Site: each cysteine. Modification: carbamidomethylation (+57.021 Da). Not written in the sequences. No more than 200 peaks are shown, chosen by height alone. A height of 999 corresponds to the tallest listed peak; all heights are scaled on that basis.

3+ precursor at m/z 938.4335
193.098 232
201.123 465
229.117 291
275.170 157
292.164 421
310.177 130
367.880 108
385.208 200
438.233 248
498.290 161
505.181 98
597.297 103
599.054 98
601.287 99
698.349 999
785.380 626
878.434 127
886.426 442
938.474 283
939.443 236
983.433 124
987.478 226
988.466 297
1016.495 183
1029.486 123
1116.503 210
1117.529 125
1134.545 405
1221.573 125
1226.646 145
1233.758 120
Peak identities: 275.170 = y2, 438.233 = y3, 698.349 = y5, 785.380 = y6, 886.426 = y7, 987.478 = y8, 1134.545 = y9, 1221.573 = y10, 229.117 = b2, 385.208 = b4, 498.290 = b5, 310.177 = b3-H2O, 201.123 = a2
Candidate: EVVGINPDEYIEM(+15.99)SSFTTSPYYQK
Posterior probability: 0.99
Other candidates: none close
PTMs: oxidation on M13; Theoretical neutral mass: 2812.2789 Da; Error: -0.1 ppm; Explained intensity: 59%; Cleavages seen: 11 of 23; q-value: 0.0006; Observed mass: 2812.279 Da

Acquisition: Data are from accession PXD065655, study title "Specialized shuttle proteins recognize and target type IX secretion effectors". The sample was sourced from Flavobacterium johnsoniae. Sample details: strain: CJ1827 (streptomycin-resistant derivative of ATCC 17061); material: cell lysate; medium: Casitone Yeast Extract (CYE); extract: anti-GFP co-immunoprecipitation after DSSO cross-linking. Enzymatic digestion was performed using trypsin. The instrument used was Q Exactive Plus. The peak lists were processed by MaxQuant, which moves fragments of known charge to their 1+ m/z.